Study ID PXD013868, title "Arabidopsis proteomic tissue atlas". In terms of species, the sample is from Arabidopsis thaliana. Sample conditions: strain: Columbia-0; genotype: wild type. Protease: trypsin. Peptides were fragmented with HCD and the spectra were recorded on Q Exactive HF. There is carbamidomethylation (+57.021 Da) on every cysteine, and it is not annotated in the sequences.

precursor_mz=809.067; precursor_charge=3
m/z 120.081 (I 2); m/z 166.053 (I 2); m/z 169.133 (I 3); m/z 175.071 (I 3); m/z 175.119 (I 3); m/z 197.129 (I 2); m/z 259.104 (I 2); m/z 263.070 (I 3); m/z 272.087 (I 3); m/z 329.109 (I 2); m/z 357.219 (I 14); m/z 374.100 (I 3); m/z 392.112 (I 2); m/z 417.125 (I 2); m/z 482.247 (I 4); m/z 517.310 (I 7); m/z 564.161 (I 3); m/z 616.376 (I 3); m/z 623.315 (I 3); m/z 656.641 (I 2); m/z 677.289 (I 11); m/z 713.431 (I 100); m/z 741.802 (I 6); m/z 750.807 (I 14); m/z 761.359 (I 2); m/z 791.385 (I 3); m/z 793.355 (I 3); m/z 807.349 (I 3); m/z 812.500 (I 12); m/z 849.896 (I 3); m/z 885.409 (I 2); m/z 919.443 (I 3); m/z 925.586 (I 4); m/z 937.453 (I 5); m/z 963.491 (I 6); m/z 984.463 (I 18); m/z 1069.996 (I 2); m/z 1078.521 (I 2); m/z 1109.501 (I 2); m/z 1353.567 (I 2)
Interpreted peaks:
ion	m/z
internal VP-CO	169.133
y1	175.119
internal VP	197.129
internal DM(ox)	263.070
y6^2	357.219
internal EDM(ox)-H2O	374.100
internal EDM(ox)	392.112
internal GDED	417.125
y4	517.310
y5	616.376
b6	623.315
b12^2	677.289
y6	713.431
b13-H2O^2	741.802
b13^2	750.807
b7-H2O	791.385
b14^2	807.349
y7	812.500
b8-H2O	919.443
y8	925.586
b8	937.453
b10	1109.501
b12	1353.567
Proposed sequence: EGSVHLWQGDEDM(ox)LVPVTLQR
Match confidence: 99%
PTMs: oxidation on M13; Calculated monoisotopic mass: 2424.1744 Da; Matched intensity: 77%; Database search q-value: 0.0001